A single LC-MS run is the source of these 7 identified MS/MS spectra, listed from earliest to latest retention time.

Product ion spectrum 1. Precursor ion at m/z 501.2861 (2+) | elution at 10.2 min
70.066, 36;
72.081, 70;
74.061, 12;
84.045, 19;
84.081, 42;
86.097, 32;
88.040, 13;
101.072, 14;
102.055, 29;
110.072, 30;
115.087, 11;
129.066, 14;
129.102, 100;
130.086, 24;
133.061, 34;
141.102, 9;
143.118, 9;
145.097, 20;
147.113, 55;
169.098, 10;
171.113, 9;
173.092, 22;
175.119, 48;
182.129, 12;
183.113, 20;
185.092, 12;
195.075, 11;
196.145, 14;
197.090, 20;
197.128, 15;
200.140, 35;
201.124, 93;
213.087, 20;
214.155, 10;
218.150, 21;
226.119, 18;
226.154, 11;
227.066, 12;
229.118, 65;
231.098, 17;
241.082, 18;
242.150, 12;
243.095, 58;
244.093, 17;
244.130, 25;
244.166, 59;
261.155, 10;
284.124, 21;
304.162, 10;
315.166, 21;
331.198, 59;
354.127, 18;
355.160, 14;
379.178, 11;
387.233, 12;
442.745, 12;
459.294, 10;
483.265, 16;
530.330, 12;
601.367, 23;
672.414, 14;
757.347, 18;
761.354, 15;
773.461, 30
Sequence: VETAAAKPSK [confident]
Observed mass: 1000.558 Da | Residues whose order the peaks leave open: V1-E2, P8-S9
Fragment matches:
mz,ion
147.113,y1
331.198,y3
459.294,y4
530.330,y5
601.367,y6
672.414,y7
773.461,y8
387.233,y8++
229.118,b2
129.102,y1-H2O
130.086,y1-NH3
442.745,y9-H2O++
201.124,a2
226.119,int TAA-H2O
244.130,int TAA
315.166,int TAAA
70.066,immonium P
72.081,immonium V
74.061,immonium T
84.045,immonium E-H2O
84.081,immonium K-NH3
102.055,immonium E

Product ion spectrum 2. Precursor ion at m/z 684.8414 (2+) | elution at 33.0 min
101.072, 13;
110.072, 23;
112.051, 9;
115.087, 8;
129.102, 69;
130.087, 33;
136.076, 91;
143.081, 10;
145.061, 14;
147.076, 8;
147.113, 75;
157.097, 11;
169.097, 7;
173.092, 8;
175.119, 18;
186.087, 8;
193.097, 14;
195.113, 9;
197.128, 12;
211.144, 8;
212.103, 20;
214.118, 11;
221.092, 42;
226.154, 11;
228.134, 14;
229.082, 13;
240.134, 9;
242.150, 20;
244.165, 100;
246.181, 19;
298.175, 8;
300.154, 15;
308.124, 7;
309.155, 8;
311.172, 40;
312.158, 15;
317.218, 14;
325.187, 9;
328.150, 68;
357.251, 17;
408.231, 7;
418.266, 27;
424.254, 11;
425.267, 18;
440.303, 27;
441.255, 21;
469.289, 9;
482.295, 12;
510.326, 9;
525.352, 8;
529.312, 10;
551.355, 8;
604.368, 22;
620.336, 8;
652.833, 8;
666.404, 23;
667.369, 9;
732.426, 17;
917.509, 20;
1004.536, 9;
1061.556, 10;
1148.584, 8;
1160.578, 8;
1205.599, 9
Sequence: YGSGSGQQSVTAVK [confident]
Observed mass: 1367.668 Da | Residues whose order the peaks leave open: Y1-G2, G6-Q7, S9-V10
Fragment matches:
mz,ion
147.113,y1
246.181,y2
317.218,y3
418.266,y4
604.368,y6
732.426,y7
917.509,y9
1004.536,y10
1061.556,y11
1148.584,y12
221.092,b2
308.124,b3
129.102,y1-H2O
130.087,y1-NH3
193.097,a2
101.072,immonium Q
136.076,immonium Y

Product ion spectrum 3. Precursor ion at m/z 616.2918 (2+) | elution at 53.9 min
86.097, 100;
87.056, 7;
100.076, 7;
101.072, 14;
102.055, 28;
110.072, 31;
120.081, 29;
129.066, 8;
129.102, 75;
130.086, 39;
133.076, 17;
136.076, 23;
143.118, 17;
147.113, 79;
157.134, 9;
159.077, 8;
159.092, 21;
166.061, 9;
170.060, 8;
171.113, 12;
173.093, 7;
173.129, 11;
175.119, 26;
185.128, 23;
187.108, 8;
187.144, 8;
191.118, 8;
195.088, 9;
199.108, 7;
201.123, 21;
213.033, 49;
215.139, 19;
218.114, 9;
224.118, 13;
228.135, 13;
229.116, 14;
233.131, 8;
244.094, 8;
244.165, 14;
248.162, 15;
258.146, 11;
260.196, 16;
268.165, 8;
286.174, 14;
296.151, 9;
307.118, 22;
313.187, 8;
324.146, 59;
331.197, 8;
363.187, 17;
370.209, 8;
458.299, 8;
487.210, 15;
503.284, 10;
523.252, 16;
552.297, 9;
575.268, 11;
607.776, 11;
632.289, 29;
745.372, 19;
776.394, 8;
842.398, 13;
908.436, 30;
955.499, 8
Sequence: WHYLGPDSEK [confident]
Observed mass: 1230.569 Da | Residues whose order the peaks leave open: P6-D7, S8-E9
Fragment matches:
mz,ion
147.113,y1
363.187,y3
575.268,y5
632.289,y6
745.372,y7
908.436,y8
523.252,y9++
324.146,b2
487.210,b3
129.102,y1-H2O
130.086,y1-NH3
258.146,y2-H2O
296.151,a2
607.776,precursor-NH3++
143.118,int LG-CO
171.113,int LG
268.165,int LGP
86.097,immonium L/I
102.055,immonium E
110.072,immonium H
136.076,immonium Y
159.092,immonium W

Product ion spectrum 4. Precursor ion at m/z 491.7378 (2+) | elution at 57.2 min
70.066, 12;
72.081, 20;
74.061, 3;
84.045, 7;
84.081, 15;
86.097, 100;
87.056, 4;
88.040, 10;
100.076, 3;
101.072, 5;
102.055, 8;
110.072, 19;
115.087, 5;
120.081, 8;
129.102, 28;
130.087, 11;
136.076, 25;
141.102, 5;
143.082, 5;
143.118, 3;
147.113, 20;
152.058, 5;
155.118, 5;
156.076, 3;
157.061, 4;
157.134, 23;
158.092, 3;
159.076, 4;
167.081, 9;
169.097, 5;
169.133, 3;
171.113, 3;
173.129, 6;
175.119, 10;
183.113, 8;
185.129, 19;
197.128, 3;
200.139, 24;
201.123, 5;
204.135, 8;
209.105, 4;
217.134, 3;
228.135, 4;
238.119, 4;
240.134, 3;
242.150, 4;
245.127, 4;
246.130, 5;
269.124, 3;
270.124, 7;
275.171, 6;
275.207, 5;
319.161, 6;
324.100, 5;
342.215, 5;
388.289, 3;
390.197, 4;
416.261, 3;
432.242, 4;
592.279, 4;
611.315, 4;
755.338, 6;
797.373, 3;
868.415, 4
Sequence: NLYC[+57.0215]IDGK [confident]
Observed mass: 981.461 Da | Residues whose order the peaks leave open: none
Fragment matches:
mz,ion
147.113,y1
204.135,y2
319.161,y3
432.242,y4
592.279,y5
755.338,y6
868.415,y7
228.135,b2
129.102,y1-H2O
130.087,y1-NH3
87.056,a1
200.139,a2
84.081,immonium K-NH3
86.097,immonium L/I
88.040,immonium D
136.076,immonium Y

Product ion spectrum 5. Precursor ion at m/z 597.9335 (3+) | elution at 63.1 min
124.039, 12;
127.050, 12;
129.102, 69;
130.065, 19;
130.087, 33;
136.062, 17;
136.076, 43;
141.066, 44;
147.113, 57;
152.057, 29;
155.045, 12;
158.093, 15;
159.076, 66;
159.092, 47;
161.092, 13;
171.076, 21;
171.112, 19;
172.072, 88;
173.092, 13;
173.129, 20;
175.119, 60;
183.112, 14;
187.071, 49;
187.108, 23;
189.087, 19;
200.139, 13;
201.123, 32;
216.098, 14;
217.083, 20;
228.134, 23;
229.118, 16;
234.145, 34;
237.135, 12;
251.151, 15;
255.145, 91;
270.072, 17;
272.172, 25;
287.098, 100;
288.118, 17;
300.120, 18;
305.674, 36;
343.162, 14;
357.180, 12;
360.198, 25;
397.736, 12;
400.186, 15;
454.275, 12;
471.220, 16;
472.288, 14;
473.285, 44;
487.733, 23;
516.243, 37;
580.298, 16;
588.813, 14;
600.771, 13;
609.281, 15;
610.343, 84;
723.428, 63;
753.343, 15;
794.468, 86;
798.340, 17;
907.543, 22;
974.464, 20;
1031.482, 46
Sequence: GETSEAWGPEDHYVSK [fairly confident]
Observed mass: 1790.779 Da | Residues whose order the peaks leave open: G1-E2, S4-A6, P9-V14
Fragment matches:
mz,ion
147.113,y1
234.145,y2
974.464,y8
487.733,y8++
1031.482,y9
516.243,y9++
609.281,y10++
187.071,b2
288.118,b3
129.102,y1-H2O
130.087,y1-NH3
600.771,y10-NH3++
159.076,a2
136.076,immonium Y
159.092,immonium W
Likely also present: NGDIALHLNAR [z=2] - b2 172.072, y1 175.119, b3 287.098, y3 360.198, b5 471.220, y4 473.285, y5 610.343, y6 723.428, y7 794.468, y8 907.543

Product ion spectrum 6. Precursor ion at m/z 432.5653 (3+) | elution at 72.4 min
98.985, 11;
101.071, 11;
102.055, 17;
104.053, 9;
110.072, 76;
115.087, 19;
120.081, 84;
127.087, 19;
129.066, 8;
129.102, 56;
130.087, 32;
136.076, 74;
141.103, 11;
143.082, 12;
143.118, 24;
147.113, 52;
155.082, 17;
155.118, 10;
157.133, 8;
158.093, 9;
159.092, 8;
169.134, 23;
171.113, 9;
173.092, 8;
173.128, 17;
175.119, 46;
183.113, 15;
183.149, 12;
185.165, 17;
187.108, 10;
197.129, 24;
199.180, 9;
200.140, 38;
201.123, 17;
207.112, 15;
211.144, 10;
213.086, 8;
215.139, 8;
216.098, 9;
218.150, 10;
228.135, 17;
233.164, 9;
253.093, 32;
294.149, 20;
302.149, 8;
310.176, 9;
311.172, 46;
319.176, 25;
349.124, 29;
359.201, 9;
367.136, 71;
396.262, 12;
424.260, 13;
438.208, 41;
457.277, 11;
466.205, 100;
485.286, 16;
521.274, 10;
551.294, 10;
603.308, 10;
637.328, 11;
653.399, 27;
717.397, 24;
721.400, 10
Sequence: HDNVIPVNIM[+15.9949]K [confident]
Observed mass: 1294.674 Da | Residues whose order the peaks leave open: H1-D2, P6-V7, N8-I9
Fragment matches:
mz,ion
147.113,y1
294.149,y2
521.274,y4
717.397,y6
359.201,y6++
253.093,b2
367.136,b3
466.205,b4
129.102,y1-H2O
130.087,y1-NH3
457.277,y4-CH4SO
653.399,y6-CH4SO
349.124,b3-H2O
438.208,a4
311.172,int PVN
104.053,immonium M
110.072,immonium H

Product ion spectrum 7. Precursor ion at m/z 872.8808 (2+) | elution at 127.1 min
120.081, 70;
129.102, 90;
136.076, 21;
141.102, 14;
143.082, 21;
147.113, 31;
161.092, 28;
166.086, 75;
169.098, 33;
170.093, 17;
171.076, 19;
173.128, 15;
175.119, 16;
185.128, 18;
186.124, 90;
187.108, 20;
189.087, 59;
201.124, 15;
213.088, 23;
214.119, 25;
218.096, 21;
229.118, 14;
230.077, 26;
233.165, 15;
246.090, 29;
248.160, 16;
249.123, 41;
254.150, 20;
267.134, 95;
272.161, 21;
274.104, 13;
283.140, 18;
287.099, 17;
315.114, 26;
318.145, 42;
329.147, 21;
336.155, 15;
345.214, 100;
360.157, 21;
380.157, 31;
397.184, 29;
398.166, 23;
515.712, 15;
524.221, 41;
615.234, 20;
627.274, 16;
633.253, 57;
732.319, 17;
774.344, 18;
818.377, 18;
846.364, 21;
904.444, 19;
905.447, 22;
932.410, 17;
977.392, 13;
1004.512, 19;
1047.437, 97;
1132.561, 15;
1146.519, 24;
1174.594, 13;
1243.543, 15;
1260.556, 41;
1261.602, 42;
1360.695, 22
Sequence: DNGKPDFSADVNMSTF [confident]
Observed mass: 1743.747 Da | Residues whose order the peaks leave open: D1-N2, K4-D6, S8-A9, V11-N12, M13-S14
Fragment matches:
mz,ion
166.086,y1
267.134,y2
230.077,b2
287.099,b3
627.274,b6
774.344,b7
932.410,b9
1047.437,b10
524.221,b10++
1260.556,b12
249.123,y2-H2O
336.155,y3-H2O
397.184,b4-H2O
398.166,b4-NH3
515.712,b10-NH3++
274.104,int SAD
329.147,int DVN
360.157,int PDF
633.253,int PDFSAD
120.081,immonium F

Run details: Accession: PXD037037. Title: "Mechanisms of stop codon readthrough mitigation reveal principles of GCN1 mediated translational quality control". The study covers Caenorhabditis elegans and Homo sapiens. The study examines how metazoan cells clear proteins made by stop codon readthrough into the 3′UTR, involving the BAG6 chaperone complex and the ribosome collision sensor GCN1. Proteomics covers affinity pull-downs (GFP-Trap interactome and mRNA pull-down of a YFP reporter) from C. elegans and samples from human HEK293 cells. Protein digestion was performed with trypsin. Note that the data were acquired on Q Exactive HF with HCD fragmentation.